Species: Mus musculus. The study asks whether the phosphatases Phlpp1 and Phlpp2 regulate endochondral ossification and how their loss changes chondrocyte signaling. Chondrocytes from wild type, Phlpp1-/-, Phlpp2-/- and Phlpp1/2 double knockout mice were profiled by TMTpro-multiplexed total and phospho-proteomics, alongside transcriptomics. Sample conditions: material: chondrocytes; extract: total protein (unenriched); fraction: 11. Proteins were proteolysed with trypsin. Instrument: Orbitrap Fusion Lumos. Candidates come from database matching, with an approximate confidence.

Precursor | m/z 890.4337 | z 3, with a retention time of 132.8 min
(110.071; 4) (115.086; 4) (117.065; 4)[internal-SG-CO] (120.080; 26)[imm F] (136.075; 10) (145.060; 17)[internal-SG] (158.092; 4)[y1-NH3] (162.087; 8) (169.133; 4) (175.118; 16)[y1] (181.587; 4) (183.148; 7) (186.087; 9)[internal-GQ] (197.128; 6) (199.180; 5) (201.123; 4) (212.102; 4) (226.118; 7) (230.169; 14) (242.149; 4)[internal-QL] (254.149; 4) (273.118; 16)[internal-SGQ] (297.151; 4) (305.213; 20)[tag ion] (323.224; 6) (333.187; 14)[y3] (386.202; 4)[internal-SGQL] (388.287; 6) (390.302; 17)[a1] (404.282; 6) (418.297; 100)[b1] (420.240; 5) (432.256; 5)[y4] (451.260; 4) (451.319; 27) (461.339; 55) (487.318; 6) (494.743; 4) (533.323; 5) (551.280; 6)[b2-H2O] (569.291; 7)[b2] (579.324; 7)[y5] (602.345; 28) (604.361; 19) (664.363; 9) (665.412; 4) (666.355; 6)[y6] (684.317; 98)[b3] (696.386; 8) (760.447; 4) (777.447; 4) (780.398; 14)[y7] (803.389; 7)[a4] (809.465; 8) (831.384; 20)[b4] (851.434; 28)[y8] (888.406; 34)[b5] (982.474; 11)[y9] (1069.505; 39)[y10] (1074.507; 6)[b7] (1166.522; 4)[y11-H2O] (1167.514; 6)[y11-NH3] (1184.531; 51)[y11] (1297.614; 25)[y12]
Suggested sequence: (+304.21)-LC(+47.98)DFGVSGQLIDSMANSFVGTR, 0.90
Monoisotopic mass: 2668.2797 Da; Mass error: -0.2 ppm; Matched intensity: 68%; Cleavages seen: 17 of 21; Observed mass: 2668.279 Da